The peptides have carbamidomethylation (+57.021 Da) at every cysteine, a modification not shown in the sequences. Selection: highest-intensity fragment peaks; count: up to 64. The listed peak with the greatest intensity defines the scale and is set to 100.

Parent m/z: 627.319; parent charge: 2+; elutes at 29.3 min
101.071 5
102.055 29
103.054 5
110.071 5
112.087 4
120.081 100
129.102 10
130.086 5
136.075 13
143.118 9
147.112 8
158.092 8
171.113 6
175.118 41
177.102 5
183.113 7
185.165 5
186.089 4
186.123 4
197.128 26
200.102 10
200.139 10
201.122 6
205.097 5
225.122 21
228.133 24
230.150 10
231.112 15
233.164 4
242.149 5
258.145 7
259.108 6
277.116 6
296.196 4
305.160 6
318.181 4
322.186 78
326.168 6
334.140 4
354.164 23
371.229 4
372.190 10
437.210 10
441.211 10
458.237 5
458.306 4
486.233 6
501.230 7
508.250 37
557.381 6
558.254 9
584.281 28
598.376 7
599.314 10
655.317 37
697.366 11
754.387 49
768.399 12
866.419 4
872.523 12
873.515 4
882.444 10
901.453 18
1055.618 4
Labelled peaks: 101.071 = Q immonium, 102.055 = E immonium, 112.087 = R-NH3 immonium, 120.081 = F immonium, 158.092 = y1-NH3, 175.118 = y1, 231.112 = a2, 259.108 = b2, 318.181 = internal-LFG, 334.140 = internal-GFE, 372.190 = b3, 458.237 = a4, 486.233 = b4, 508.250 = y4, 599.314 = b5, 655.317 = y5, 768.399 = y6, 882.444 = y7
Sequence: (pyro)-QFLNLFGFER
Match confidence: 95%
Chemical formula: C61H84N14O15; Bonds covered: 6 of 9; Neutral mass: 1252.623 Da

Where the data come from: Protease used: trypsin. Mass spectrometer Q Exactive HF, fragmentation HCD.